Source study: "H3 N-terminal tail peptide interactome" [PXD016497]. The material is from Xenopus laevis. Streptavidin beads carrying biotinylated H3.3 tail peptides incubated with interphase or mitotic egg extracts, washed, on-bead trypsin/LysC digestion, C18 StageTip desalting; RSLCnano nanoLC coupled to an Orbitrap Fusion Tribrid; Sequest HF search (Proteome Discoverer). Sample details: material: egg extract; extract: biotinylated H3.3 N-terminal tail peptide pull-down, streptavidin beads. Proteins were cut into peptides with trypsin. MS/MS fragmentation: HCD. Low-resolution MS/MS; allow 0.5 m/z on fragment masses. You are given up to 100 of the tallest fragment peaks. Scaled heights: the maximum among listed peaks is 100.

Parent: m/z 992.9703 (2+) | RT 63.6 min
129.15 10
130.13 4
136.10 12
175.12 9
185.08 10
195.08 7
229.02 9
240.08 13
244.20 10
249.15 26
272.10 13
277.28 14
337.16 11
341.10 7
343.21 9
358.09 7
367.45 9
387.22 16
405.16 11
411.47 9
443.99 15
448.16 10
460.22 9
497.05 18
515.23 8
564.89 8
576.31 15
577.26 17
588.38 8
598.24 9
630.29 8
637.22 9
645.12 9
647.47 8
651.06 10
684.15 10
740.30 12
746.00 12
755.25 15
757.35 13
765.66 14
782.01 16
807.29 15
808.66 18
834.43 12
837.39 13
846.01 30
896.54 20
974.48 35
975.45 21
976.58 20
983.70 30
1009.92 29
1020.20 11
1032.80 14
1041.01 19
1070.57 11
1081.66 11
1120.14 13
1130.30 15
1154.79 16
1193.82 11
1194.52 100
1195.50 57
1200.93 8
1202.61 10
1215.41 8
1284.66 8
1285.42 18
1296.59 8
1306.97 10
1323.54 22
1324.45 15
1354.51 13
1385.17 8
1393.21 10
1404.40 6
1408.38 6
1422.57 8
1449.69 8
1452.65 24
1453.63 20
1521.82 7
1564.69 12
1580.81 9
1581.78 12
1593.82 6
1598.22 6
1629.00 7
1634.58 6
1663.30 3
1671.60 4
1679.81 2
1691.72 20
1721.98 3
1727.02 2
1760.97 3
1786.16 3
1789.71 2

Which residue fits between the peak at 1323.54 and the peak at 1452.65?
A residue mass of 129.04, that of glutamate (E), matches the observed gap of 129.11.

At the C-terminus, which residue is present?
Arginine [R].

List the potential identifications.
- LYQQEEPEDLYFSAPR, probability 0.99

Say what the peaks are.
immonium Y at 136.10 | y1 at 175.12 | a2 at 249.15 | y2 at 272.10 | b2 at 277.28 | y3 at 343.21 | b3-H2O at 387.22 | b3 at 405.16 | b4-H2O at 515.23 | y5 at 577.26 | b5-NH3 at 645.12 | y6 at 740.30 | precursor-H2O++ at 983.70 | y10 at 1194.52 | y10 isotope at 1195.50 | y11 at 1323.54 | y11 isotope at 1324.45 | b11 at 1408.38 | y12 at 1452.65 | y12 isotope at 1453.63 | y13 at 1580.81 | y14-NH3 at 1691.72

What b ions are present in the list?
b2, b3 and b11.

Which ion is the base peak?
m/z 1194.52 is labelled y10, which refers to the last 10 residues (PEDLYFSAPR), charge 1+.